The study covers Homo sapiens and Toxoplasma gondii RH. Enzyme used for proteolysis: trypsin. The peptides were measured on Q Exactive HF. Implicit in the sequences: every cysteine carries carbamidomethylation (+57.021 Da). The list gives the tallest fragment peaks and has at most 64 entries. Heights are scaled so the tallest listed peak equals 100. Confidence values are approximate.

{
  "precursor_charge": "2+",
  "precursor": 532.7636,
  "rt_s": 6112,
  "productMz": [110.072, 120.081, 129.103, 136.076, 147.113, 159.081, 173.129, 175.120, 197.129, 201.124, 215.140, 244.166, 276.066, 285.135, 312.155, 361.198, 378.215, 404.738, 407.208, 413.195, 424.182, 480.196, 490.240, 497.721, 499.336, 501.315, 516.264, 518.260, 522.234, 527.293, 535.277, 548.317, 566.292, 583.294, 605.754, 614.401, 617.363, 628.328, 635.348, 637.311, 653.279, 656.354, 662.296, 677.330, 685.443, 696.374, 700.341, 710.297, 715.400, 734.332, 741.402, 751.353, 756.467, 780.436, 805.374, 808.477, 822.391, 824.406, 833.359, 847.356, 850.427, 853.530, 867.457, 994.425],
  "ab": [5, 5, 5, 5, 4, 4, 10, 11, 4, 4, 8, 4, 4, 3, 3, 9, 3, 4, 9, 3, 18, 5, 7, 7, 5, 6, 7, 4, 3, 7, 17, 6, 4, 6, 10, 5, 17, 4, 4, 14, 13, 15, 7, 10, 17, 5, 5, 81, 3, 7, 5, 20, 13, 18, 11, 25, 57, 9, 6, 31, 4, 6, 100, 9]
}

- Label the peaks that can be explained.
  175.120	y1
361.198	y2
490.240	y3
637.311	y4
751.353	y5
822.391	y6
734.332	y5-17
215.140	a2
120.081	imm F

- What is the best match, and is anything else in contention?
  1. EIANFEWR	0.99

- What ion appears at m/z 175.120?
  The peak at m/z 175.120 is the ion y1, which here means the last residue (R), charge 1+.

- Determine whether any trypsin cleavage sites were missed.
  It has none.